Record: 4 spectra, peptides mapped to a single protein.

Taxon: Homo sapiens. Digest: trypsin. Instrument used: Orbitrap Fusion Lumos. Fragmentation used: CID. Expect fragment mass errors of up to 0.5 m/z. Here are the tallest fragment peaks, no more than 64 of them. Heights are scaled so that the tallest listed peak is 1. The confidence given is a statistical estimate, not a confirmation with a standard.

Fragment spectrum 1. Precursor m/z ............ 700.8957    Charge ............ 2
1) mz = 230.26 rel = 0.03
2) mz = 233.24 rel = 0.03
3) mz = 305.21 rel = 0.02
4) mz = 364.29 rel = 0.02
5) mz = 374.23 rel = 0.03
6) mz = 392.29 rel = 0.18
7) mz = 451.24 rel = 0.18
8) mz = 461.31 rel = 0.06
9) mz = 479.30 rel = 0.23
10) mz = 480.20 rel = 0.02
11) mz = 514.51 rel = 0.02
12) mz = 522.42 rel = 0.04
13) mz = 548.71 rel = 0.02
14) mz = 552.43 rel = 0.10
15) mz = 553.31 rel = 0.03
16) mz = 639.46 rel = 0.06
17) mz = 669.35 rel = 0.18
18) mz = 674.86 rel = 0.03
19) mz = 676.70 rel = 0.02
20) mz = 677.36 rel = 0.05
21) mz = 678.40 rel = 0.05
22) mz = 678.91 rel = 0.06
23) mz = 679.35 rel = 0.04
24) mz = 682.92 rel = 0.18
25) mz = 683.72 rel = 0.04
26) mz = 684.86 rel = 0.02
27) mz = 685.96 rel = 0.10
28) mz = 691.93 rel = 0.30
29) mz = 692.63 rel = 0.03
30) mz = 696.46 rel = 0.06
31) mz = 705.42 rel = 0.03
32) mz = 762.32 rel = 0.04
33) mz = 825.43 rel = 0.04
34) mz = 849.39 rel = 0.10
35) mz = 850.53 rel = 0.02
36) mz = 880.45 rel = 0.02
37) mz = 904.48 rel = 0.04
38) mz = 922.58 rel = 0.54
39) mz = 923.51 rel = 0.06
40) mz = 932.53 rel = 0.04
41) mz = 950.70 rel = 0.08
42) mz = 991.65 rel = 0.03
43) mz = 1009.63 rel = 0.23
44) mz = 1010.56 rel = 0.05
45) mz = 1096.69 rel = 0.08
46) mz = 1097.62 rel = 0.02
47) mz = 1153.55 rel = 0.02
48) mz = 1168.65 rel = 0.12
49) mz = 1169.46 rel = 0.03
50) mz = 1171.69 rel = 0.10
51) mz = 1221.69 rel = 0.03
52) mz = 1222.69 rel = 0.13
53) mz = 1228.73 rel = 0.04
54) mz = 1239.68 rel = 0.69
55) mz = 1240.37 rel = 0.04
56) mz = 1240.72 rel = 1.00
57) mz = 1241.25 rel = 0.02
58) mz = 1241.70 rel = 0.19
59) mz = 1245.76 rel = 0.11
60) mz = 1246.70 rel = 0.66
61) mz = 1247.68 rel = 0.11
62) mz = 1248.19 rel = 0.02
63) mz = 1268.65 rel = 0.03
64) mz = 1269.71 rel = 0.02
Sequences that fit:
  [TMTpro]-SSPEGSTK[TMTpro] 0.99
Assigned peaks:
  922.58 y6
  691.93 precursor-18^2
  479.30 b2
  1009.63 y7
  392.29 b1
  451.24 a2 or y1
  849.39 b6
  552.43 y2
  696.46 y4
  923.51 y6+i
  639.46 y3
  461.31 b2-18
  678.40 y4-18
  1010.56 y7+i
  825.43 y5
  904.48 y6-18
  932.53 b7-18
  762.32 b5
  705.42 b4
  991.65 y7-18
  553.31 y2+i
  364.29 a1
  850.53 b6+i
  480.20 b2+i

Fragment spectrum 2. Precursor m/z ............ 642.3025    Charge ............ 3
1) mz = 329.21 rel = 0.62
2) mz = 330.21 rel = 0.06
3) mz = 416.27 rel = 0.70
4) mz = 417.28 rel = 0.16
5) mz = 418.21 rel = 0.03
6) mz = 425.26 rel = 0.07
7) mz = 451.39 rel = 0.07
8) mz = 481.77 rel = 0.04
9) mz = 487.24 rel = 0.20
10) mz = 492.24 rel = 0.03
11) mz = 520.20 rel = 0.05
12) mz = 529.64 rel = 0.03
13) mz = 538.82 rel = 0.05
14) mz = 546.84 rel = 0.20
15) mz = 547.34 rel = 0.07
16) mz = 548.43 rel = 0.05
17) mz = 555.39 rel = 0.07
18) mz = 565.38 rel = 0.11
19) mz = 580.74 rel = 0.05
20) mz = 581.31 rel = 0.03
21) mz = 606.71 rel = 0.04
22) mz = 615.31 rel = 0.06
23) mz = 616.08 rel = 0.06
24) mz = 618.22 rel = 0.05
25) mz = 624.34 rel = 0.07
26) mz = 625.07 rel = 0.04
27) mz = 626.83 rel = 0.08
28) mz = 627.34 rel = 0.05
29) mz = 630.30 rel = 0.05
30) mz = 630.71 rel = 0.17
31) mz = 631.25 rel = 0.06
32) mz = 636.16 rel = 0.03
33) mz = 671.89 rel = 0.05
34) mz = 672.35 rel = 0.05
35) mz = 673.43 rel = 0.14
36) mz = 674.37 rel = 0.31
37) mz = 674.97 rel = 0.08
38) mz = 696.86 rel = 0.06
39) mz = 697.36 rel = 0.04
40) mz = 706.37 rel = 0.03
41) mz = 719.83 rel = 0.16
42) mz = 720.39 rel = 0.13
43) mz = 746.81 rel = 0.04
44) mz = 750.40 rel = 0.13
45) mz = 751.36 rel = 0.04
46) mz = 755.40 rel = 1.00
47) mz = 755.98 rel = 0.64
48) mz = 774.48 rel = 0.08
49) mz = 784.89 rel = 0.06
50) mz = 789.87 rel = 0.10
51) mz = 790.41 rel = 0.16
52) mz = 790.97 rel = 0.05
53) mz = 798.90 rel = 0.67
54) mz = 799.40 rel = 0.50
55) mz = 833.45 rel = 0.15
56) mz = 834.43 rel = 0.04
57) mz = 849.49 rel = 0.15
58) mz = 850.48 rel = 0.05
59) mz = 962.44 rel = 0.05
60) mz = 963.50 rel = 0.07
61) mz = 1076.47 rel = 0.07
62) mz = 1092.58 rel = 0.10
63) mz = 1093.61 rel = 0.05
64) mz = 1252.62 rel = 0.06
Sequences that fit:
  [TMTpro]-GC[Carbamidomethyl]IDVNEC[Carbamidomethyl]WASPGR 0.99
Assigned peaks:
  755.40 b10^2
  416.27 y4
  798.90 b11^2
  329.21 y3
  546.84 b7^2
  487.24 y5
  719.83 b9^2
  833.45 y7
  849.49 b5
  673.43 y6
  750.40 b4
  789.87 b11-18^2
  1092.58 b7
  626.83 b8^2
  963.50 b6
  1076.47 y9
  1252.62 b8
  538.82 y9^2
  850.48 b5+i
  962.44 y8
  1093.61 b7+i
  834.43 y7+i
  481.77 y8^2
  751.36 b4+i

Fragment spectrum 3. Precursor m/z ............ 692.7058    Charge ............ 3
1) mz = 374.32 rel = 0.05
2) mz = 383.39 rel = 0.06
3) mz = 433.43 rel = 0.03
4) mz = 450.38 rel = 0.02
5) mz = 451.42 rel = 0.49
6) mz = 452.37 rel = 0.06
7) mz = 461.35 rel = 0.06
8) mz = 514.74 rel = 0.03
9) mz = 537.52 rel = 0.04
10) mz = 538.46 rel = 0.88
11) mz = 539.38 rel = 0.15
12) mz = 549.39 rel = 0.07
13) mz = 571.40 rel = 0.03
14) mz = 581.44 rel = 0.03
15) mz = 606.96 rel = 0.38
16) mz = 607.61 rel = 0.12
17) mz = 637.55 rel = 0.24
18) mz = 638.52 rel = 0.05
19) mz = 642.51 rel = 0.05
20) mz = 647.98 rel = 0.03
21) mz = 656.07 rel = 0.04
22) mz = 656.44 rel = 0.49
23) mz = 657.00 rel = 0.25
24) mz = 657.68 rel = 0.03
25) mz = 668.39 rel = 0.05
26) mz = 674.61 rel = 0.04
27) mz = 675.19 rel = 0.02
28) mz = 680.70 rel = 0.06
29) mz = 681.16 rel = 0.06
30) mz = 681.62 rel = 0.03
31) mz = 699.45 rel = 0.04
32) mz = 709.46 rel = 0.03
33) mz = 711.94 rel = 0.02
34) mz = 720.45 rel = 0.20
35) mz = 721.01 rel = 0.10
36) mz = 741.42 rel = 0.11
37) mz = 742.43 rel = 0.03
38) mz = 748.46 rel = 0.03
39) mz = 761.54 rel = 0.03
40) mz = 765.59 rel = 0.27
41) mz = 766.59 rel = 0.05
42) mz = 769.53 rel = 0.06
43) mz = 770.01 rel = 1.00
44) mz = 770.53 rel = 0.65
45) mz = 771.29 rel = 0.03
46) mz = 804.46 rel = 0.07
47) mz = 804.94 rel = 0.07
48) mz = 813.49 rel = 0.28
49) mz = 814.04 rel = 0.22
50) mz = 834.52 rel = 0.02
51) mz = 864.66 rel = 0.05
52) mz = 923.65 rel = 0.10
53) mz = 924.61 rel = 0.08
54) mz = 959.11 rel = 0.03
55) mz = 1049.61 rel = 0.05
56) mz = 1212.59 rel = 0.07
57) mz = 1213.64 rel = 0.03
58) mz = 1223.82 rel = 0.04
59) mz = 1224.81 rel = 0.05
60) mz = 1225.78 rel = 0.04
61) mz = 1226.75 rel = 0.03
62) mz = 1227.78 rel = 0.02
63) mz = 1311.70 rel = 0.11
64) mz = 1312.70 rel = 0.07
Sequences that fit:
  [TMTpro]-FEC[Carbamidomethyl]PPNYVQVSK[TMTpro] 0.99
Assigned peaks:
  770.01 b10^2
  538.46 y2
  656.44 b8^2
  451.42 y1
  606.96 b7^2
  765.59 y4
  637.55 y3
  720.45 b9^2
  539.38 y2+i
  741.42 b3
  1311.70 b8
  1212.59 b7
  1312.70 b8+i
  864.66 y5
  638.52 y3+i
  668.39 y9^2
  1049.61 b6
  766.59 y4+i
  1213.64 b7+i
  742.43 b3+i
  571.40 y7^2
  581.44 b2

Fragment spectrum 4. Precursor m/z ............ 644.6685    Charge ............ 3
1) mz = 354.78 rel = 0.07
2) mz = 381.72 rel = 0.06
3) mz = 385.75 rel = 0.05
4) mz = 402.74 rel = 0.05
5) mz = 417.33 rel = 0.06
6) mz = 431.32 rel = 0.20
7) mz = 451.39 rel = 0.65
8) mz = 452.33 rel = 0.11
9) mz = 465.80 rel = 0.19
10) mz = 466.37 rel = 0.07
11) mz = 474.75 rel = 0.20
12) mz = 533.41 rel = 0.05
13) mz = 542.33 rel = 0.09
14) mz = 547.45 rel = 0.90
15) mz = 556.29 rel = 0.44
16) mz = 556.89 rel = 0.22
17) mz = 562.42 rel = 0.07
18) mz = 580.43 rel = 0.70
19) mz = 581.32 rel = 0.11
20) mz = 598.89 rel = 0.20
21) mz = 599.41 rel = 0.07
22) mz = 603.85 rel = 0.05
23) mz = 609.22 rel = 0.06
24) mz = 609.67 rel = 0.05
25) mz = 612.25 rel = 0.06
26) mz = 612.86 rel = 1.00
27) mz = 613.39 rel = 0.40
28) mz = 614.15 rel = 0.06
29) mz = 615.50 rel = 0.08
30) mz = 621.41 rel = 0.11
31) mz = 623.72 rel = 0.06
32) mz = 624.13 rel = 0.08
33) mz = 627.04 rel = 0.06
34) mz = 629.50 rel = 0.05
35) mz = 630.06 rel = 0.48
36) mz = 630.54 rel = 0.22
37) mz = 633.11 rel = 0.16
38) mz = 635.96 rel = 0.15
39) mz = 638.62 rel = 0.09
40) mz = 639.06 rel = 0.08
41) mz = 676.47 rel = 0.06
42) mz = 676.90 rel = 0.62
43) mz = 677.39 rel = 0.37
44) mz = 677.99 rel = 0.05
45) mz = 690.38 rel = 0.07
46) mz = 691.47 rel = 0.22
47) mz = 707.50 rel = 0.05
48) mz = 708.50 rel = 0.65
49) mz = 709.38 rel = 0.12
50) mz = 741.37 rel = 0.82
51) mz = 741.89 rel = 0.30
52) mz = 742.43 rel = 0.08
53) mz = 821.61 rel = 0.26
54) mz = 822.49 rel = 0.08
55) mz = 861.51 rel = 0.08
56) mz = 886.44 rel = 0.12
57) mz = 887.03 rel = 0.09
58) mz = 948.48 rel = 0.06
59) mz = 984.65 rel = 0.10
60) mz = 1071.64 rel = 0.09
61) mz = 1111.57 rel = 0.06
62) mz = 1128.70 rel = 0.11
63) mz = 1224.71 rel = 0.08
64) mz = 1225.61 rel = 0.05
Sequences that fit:
  [TMTpro]-HC[Carbamidomethyl]C[Carbamidomethyl]VSYLQEK[TMTpro] 0.99
Assigned peaks:
  612.86 b7^2
  547.45 b6-18^2
  741.37 b9^2
  580.43 y2
  451.39 y1
  708.50 y3
  676.90 b8^2
  556.29 b6^2
  821.61 y4
  691.47 y3-17
  474.75 b5^2
  431.32 b4^2
  465.80 b5-18^2
  709.38 y3+i
  581.32 y2+i
  452.33 y1+i
  984.65 y5
  1071.64 y6
  639.06 precursor-18^3
  1224.71 b7
  861.51 b4
  822.49 y4+i
  562.42 y2-18
  354.78 y3^2
  690.38 y3-18
  1111.57 b6
  381.72 b3^2
  948.48 b5
  603.85 b7-18^2
  1225.61 b7+i

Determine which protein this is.
Fibulin-2 (FBLN2, P98095).

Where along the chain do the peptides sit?
SSPEGSTK (432-439), HCCVSYLQEK (478-487), GCIDVNECWASPGR (898-911), FECPPNYVQVSK (1054-1065).

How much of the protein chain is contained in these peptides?
They cover 4% of the protein, 44 of its 1184 residues.